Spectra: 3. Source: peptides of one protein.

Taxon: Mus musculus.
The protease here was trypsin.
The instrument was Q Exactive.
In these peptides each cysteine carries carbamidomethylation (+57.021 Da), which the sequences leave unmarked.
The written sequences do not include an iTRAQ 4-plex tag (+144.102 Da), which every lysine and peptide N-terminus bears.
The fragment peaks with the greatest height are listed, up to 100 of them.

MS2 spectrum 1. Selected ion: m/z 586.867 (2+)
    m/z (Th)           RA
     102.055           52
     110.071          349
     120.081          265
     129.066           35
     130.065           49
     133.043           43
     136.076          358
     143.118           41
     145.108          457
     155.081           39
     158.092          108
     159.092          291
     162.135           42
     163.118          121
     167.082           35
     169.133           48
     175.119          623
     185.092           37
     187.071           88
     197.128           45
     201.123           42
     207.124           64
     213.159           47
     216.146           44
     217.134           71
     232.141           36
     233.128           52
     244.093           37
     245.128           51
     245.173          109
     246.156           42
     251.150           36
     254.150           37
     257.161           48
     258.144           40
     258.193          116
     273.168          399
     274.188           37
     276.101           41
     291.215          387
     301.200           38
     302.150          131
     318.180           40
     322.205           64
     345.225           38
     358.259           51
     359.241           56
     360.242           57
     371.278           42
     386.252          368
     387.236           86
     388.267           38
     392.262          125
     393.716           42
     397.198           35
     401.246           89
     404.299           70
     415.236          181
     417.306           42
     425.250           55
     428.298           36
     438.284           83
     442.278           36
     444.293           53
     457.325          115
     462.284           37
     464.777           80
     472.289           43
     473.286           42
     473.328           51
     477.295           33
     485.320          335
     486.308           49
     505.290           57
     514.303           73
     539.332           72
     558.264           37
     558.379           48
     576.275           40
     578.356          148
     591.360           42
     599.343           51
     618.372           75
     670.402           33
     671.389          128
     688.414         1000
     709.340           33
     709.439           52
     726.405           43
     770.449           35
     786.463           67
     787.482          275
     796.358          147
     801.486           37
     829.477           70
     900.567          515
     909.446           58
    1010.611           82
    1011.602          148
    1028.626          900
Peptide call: QLVPFGLVR, 99%
Fragment assignments: y1+ 175.119; y2+ 274.188; y4+ 444.293; y5+ 591.360; y6+ 688.414; y7+ 787.482; y8+ 900.567; b1+ 273.168; b2+ 386.252; b3+ 485.320; b6+ 786.463; y1-NH3+ 158.092; y2-NH3+ 257.161; y6-NH3+ 671.389; y7-NH3+ 770.449; y8-NH3++ 442.278; a1+ 245.173; a2+ 358.259; a3+ 457.325; precursor-NH3++ 578.356; int. VP-CO 169.133; int. VP 197.128; int. LV 213.159; int. PF-CO 217.134; int. PF 245.128; int. PFG 302.150; int. FGL 318.180; int. PFGL 415.236; int. PFGLV 514.303; F immonium 120.081; whole tag 145.108

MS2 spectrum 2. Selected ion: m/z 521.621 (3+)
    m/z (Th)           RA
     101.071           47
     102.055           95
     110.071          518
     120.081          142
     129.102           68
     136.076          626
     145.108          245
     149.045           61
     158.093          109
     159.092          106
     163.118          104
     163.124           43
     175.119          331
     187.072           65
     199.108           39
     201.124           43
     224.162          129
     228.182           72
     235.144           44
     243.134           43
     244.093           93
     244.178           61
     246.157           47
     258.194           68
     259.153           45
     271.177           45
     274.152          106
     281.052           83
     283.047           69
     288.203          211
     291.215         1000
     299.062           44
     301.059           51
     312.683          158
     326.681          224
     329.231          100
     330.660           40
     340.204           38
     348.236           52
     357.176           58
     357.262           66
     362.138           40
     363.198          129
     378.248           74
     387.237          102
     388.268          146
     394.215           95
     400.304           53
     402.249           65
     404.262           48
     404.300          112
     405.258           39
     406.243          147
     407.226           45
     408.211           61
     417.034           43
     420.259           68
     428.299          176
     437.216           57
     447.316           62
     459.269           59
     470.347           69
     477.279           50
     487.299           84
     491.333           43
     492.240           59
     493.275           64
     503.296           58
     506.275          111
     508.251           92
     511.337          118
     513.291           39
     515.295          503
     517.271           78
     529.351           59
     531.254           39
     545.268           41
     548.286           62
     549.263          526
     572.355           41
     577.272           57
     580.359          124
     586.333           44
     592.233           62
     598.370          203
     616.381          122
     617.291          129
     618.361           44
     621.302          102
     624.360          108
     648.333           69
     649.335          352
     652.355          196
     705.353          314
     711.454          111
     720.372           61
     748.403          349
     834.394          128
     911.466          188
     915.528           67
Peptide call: LAVTSLEGVGESTR, 99%
Fragment assignments: y1+ 175.119; y3+ 363.198; y4+ 492.240; y5+ 549.263; y6+ 648.333; y7+ 705.353; y8+ 834.394; b1+ 258.194; b2+ 329.231; b3+ 428.299; b4+ 529.351; b5+ 616.381; b8+ 915.528; y1-NH3+ 158.093; y5-H2O+ 531.254; b4-H2O+ 511.337; b5-H2O+ 598.370; b6-H2O+ 711.454; a3+ 400.304; E immonium 102.055; whole tag 145.108

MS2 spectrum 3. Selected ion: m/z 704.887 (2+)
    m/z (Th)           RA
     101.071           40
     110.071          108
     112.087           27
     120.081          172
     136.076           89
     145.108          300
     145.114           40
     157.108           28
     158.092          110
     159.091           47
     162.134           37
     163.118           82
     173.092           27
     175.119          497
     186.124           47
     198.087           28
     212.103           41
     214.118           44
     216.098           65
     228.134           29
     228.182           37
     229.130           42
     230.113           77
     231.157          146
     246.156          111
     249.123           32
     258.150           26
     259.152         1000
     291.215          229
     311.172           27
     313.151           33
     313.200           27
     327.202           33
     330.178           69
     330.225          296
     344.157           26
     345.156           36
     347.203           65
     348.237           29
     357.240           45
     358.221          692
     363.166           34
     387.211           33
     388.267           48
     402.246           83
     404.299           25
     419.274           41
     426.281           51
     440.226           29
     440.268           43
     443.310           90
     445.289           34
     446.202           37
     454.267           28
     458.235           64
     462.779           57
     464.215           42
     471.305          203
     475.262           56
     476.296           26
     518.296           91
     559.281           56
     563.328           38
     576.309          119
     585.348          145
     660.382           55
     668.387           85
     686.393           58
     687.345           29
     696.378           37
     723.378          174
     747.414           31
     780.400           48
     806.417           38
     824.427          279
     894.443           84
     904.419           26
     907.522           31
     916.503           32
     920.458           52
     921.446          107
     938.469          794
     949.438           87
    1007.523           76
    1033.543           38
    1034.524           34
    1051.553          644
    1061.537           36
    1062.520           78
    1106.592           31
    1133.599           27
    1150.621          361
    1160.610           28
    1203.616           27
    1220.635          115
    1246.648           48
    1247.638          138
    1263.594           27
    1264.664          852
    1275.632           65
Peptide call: NVINTFTQTAR, 99%
Fragment assignments: y1+ 175.119; y2+ 246.156; y3+ 347.203; y4+ 475.262; y5+ 576.309; y6+ 723.378; y7+ 824.427; y8+ 938.469; y9+ 1051.553; y10+ 1150.621; b1+ 259.152; b2+ 358.221; b3+ 471.305; b4+ 585.348; b5+ 686.393; y1-H2O+ 157.108; y1-NH3+ 158.092; y2-NH3+ 229.130; y3-NH3+ 330.178; y4-NH3+ 458.235; y5-NH3+ 559.281; y7-H2O+ 806.417; y8-H2O+ 920.458; y8-NH3+ 921.446; y9-H2O+ 1033.543; y9-NH3+ 1034.524; y10-NH3+ 1133.599; b5-H2O+ 668.387; b7-H2O+ 916.503; a1+ 231.157; a2+ 330.225; a3+ 443.310; precursor-NH3++ 696.378; int. TA 173.092; int. NT-H2O 198.087; int. TQ-H2O 212.103; int. NT 216.098; int. IN 228.134; int. TQ 230.113; int. TF 249.123; int. VIN 327.202; int. NTF-H2O 345.156; int. NTF 363.166; int. NTFT 464.215; Q immonium 101.071; R-NH3 immonium 112.087; F immonium 120.081; whole tag 145.108

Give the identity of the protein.
NADPH:adrenodoxin oxidoreductase, mitochondrial (Fdxr, Q61578).

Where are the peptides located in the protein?
QLVPFGLVR (74-82), NVINTFTQTAR (94-104), LAVTSLEGVGESTR (331-344).

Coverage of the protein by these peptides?
The covered part amounts to 34 of 494 residues (7%).